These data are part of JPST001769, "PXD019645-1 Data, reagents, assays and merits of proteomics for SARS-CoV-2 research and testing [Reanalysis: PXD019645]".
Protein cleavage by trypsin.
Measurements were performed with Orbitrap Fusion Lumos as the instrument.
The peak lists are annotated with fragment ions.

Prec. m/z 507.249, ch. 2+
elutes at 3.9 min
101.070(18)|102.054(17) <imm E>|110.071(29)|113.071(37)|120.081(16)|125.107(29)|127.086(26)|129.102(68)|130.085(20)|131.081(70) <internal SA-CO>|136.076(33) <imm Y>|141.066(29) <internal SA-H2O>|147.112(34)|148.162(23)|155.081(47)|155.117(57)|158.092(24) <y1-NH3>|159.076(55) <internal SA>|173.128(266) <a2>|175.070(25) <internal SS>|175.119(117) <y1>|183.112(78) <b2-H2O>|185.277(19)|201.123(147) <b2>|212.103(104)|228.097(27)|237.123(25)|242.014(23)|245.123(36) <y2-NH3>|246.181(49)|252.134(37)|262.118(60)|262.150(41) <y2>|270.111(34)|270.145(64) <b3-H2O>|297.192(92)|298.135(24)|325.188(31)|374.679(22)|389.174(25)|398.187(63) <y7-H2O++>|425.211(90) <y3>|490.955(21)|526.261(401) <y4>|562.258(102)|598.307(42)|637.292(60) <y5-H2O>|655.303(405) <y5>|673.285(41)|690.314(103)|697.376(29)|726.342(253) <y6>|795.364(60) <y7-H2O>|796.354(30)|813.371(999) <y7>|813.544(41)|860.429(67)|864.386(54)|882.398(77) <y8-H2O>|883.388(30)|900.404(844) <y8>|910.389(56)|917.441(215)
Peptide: LSSAETYSR (confident)
Modified residues: none
Molecular formula: C42H68N12O17
Calculated mass: 1012.4825 Da
Intensity explained: 70%
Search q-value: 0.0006
Neutral mass: 1012.483 Da